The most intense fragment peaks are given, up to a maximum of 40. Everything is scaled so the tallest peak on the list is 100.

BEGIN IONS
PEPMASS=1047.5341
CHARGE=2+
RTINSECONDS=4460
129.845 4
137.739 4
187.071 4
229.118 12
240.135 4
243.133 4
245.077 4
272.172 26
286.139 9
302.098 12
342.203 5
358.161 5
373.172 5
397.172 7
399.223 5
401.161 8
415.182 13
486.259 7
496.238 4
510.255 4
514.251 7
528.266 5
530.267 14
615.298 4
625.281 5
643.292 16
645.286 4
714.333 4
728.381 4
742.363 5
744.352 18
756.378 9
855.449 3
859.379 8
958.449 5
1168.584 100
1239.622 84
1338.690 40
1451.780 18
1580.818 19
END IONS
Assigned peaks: {"187.071": "int. EG", "229.118": "b2", "243.133": "int. EL", "245.077": "int. DE", "272.172": "y2", "286.139": "int. EGV", "302.098": "int. DEG", "342.203": "int. VEL", "358.161": "b3", "397.172": "b4-H2O", "399.223": "int. GVEL", "415.182": "b4", "486.259": "a5", "496.238": "b5-H2O", "514.251": "b5", "615.298": "a6", "625.281": "b6-H2O", "643.292": "b6", "645.286": "y5", "728.381": "a7", "744.352": "y6", "756.378": "b7", "855.449": "b8", "859.379": "y7", "958.449": "y8", "1168.584": "y10", "1239.622": "y11", "1338.690": "y12", "1451.780": "y13", "1580.818": "y14"}
Putative IDs: {"LDEGVELVAPLVDVDEEPR": "high"}
Theoretical neutral mass: 2093.0528 Da | Precursor error: +0.4 ppm | Intensity explained: 89% | Bonds covered: 13 of 18 | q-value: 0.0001 | Order not fixed by the main ion series: L1-D2, P10-L11, D15-E17, P18-R19

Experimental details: Recorded for this sample: organism: Metallosphaera javensis; material: whole cells; treatment: none (host monoculture). Proteins were subjected to digestion with trypsin. These are HCD spectra acquired on Orbitrap Exploris 480.